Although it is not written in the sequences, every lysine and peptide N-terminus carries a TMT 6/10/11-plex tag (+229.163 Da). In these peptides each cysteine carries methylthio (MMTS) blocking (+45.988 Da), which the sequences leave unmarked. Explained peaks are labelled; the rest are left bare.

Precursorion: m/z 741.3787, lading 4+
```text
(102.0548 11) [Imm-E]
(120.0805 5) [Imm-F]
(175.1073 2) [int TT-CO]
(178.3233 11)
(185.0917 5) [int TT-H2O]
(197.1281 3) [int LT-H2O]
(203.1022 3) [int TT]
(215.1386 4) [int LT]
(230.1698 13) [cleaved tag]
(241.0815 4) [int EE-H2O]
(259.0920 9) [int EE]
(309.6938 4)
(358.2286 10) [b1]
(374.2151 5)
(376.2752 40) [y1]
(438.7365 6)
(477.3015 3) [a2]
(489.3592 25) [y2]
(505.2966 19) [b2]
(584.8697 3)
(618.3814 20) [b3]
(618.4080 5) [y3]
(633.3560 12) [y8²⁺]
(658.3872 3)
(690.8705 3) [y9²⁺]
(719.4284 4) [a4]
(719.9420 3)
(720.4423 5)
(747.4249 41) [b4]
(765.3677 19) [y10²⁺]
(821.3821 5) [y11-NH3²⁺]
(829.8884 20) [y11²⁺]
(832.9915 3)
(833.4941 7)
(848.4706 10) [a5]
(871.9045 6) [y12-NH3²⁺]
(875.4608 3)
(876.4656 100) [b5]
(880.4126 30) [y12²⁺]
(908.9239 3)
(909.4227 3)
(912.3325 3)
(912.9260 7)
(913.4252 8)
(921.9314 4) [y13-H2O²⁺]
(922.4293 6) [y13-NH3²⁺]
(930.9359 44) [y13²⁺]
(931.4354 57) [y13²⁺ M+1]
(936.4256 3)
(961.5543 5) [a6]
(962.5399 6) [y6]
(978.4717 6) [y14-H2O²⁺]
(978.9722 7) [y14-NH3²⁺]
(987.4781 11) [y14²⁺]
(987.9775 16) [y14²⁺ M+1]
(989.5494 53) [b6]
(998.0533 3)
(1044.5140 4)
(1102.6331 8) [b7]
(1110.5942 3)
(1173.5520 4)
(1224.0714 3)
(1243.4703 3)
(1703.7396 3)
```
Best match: QFLEELLTTQ[Deamidated]CDRFSQEEIK
Estimated confidence: 0.99
Modified residues: deamidation on Q10 | Monoisotopic mass: 2961.4869 Da | Share of listed intensity explained: 86% | Cleavages seen: 16 of 19 | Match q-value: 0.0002 | Precursor neutral mass: 2961.486 Da

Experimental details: The sample was taken from Mus musculus. The sample: strain: C57BL/6J; material: quadriceps muscle; extract: TiO2 phosphopeptide enrichment (acetyl-lysine flow-through); sex: female; mixed groups: young, aged, aged + Corylin, pooled reference. The digest was prepared with trypsin. MS instrument: Orbitrap Fusion Lumos.